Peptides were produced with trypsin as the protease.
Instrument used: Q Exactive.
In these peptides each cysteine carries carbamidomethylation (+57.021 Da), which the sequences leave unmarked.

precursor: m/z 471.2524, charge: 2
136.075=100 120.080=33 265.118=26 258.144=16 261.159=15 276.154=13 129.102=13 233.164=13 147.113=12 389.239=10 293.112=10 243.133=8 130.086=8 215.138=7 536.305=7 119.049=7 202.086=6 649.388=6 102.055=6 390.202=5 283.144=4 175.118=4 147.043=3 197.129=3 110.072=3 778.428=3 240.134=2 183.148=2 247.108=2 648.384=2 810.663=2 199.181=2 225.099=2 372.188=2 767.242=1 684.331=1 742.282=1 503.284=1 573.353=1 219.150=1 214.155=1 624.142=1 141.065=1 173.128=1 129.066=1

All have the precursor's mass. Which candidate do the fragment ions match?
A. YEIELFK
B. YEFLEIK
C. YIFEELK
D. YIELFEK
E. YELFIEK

E, peptide YELFIEK.

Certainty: confident, 99%
Ions assigned:
y1	147.113
y2	276.154
y3	389.239
y4	536.305
y5	649.388
y6	778.428
b2	293.112
y1-H2O	129.102
y1-NH3	130.086
y2-H2O	258.144
a2	265.118
EL-CO internal	215.138
LF-CO internal	233.164
EL internal	243.133
LF internal	261.159
ELF-H2O internal	372.188
ELF internal	390.202
ELFI internal	503.284
E immonium	102.055
F immonium	120.080
Y immonium	136.075